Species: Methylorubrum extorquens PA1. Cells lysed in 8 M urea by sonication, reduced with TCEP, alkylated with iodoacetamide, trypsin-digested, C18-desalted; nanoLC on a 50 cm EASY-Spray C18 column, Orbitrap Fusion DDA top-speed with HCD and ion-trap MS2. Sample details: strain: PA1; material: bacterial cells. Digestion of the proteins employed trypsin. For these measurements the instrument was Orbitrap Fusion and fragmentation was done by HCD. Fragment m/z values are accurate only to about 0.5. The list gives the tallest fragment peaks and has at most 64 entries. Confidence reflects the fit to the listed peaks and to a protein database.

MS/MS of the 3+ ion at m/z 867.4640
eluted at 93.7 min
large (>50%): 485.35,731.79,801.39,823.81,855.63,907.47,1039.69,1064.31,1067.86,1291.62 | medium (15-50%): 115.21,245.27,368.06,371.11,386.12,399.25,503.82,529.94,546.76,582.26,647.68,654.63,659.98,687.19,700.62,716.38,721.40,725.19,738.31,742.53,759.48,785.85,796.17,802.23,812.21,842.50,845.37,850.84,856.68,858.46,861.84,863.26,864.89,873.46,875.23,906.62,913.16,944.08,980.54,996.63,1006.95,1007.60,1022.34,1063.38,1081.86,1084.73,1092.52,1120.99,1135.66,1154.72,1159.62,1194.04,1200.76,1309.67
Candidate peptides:
  TLDHGLVMELAEHAEVPVINALTK - 99%
Formula: C115H190N30O36S
Theoretical neutral mass: 2599.3680 Da
Mass error: +0.8 ppm
Bond coverage: 9 of 23
Neutral mass: 2599.370 Da
Residues the ladder does not order: T1-L2, D3-H4, G5-E9, L10-E12, P17-A21, L22-K24
Annotated peaks: 855.63 (y8), 1154.72 (y11 +AEV), 1067.86 (y20++), 1194.04 (y22++ +DH), 996.63 (b9), 1309.67 (b12 +LAE), 759.48 (b14++ +HA), 823.81 (b15++ +E), 873.46 (b16++ +V), 1120.99 (b21++), 913.16 (b17-H2O++), 861.84 (precursor-H2O+++), 856.68 (y8 iso1)